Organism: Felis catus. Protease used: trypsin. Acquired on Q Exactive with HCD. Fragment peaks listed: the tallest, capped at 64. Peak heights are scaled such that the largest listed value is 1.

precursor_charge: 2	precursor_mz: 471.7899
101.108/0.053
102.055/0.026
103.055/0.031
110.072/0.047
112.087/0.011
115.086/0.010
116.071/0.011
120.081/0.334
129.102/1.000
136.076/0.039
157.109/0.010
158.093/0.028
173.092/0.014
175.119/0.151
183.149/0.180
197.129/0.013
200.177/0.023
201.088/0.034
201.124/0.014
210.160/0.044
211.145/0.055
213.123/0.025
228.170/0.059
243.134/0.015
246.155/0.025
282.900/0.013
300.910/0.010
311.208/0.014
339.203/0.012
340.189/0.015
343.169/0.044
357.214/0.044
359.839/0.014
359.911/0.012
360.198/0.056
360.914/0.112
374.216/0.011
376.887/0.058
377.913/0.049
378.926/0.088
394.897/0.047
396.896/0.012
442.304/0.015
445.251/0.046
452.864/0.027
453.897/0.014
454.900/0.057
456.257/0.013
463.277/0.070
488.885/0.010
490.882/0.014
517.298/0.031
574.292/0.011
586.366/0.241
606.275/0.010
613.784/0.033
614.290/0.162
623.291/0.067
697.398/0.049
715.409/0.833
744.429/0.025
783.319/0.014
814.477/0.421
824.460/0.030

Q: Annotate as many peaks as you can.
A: y1+ (175.119) | y2+ (246.155) | y3+ (360.198) | y5+ (586.366) | y6+ (715.409) | y7+ (814.477) | b2+ (228.170) | b3+ (357.214) | y1-H2O+ (157.109) | y1-NH3+ (158.093) | y3-NH3+ (343.169) | y4-NH3+ (456.257) | y6-H2O+ (697.398) | b2-H2O+ (210.160) | b2-NH3+ (211.145) | b3-H2O+ (339.203) | b3-NH3+ (340.189) | a1+ (101.108) | a2+ (200.177) | precursor-NH3++ (463.277) | internal-EI (243.134) | immonium E (102.055) | immonium R-NH3 (112.087)

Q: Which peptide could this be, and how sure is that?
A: KVEIINAR
Match probability: 0.99